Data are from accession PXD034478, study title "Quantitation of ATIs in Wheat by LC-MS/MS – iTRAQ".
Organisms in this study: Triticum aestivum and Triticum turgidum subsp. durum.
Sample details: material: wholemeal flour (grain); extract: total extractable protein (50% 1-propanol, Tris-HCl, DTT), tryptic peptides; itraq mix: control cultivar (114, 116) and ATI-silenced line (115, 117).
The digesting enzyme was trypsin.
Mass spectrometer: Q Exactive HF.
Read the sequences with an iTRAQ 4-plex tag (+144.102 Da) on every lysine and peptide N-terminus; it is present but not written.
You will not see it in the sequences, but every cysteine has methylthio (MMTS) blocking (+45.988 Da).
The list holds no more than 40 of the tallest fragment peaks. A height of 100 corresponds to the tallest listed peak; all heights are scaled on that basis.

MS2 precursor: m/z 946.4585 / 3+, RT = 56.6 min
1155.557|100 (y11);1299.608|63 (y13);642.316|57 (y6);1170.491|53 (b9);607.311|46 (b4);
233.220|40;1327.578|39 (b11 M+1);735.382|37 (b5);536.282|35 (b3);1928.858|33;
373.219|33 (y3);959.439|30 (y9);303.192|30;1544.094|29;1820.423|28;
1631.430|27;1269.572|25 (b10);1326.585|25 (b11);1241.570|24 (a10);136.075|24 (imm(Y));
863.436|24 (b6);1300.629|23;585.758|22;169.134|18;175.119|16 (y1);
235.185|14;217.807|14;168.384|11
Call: EYVAQQTCGVGIVGSPVSTEPGN(deam)TPR (confidence 95%)
PTMs: deamidation on N23; Precursor mass error: +1.5 ppm; Share of listed intensity explained: 68%; Cleavages seen: 13 of 25; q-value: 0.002; Observed mass: 2836.354 Da